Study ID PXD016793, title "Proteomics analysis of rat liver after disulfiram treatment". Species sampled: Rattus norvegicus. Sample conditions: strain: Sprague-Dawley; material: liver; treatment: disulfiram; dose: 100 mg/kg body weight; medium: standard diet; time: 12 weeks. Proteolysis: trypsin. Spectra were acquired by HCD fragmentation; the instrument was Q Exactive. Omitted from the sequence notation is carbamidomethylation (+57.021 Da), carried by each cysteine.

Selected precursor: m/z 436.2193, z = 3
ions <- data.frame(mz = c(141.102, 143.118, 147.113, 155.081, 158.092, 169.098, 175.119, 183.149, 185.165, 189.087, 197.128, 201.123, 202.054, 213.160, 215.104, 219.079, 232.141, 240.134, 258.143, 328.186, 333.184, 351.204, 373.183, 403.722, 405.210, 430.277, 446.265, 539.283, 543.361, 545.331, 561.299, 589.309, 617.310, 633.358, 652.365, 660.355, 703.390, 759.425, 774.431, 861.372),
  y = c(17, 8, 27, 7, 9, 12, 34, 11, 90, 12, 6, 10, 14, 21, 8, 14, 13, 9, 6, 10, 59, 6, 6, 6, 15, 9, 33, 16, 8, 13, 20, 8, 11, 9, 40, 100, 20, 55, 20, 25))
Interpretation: SERPFEDITGR (confidence 99%)
PTMs: none; Monoisotopic mass: 1305.6313 Da; Share of listed intensity explained: 28%; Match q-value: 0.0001; Measured neutral mass: 1305.636 Da
Labelled peaks:
158.092: y1-NH3+
175.119: y1+
189.087: a2+
232.141: y2+
333.184: y3+
373.183: b3+
446.265: y4+
561.299: y5+
589.309: a5+
617.310: b5+
861.372: b7+
Probably mixed in: IVDVIGEK (2+), giving y1+ 147.113, b2+ 213.160, b3+ 328.186, y5+ 545.331, y6+ 660.355, y7+ 759.425